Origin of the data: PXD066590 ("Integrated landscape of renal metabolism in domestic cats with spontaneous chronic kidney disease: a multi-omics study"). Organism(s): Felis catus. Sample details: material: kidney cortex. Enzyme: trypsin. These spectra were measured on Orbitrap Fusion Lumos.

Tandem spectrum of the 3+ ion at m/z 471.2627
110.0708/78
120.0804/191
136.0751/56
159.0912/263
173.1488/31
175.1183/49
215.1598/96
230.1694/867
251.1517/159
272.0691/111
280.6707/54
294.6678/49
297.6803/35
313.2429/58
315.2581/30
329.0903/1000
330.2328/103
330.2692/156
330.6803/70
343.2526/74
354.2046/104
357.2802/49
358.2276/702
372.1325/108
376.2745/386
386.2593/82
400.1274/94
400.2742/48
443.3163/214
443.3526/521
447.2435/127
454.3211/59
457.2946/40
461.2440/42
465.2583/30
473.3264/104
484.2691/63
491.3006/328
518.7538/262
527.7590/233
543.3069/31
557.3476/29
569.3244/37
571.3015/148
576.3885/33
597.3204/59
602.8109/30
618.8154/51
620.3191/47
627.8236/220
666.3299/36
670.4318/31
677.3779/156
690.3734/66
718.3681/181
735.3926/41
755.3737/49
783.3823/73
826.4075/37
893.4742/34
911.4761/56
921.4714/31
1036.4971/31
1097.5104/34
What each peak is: 120.0804 imm F, 159.0912 imm W, 230.1694 intact tag, 251.1517 b2²⁺, 294.6678 b3²⁺, 330.6803 y3-NH3²⁺, 376.2745 y1, 461.2440 b5²⁺, 465.2583 precursor-H2O³⁺, 484.2691 b2-NH3, 491.3006 y2, 518.7538 b6²⁺, 571.3015 b3-NH3, 677.3779 y3, 718.3681 b4-NH3, 735.3926 b4, 893.4742 y5-H2O, 911.4761 y5, 921.4714 b5, 1036.4971 b6
Peptide matches:
1) (tmt)-RDSFWDK(tmt) | 99%
Molecular formula: C59[13C]8H100N14[15N]2O17 | Precursor error: +0.1 ppm | Share of listed intensity explained: 39% | Cleavages seen: 5 of 6 | Stretches of unproven order: R1-D2